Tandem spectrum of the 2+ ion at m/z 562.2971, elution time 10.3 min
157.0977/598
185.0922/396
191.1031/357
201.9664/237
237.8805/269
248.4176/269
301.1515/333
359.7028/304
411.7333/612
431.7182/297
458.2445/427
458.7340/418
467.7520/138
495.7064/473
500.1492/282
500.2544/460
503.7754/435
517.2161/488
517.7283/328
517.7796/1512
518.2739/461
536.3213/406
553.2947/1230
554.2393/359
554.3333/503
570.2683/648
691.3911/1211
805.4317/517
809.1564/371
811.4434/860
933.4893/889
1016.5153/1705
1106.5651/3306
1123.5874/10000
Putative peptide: SPQKIHNQTA
How sure: 0.99
Theoretical neutral mass: 1122.5782 Da
Error: +1.3 ppm
Explained intensity: 71%
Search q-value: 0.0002
Species: Homo sapiens
Precursor neutral mass: 1122.580 Da
Marked peaks: 191.1031 = y2; 570.2683 = y5; 811.4434 = y7; 185.0922 = b2; 554.3333 = b5; 691.3911 = b6; 805.4317 = b7; 933.4893 = b8; 517.7796 = b9^2+; 301.1515 = y3-H2O; 536.3213 = b5-H2O; 458.2445 = b8-H2O^2+; 458.7340 = b8-NH3^2+; 1016.5153 = b9-H2O; 157.0977 = a2; 553.2947 = p-H2O^2+; 1123.5874 = p

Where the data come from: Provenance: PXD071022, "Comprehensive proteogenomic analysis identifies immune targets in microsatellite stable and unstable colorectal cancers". The sample material stems from Homo sapiens. Digestion: none; peptides measured without protease treatment. The measurements were made on Orbitrap Ascend.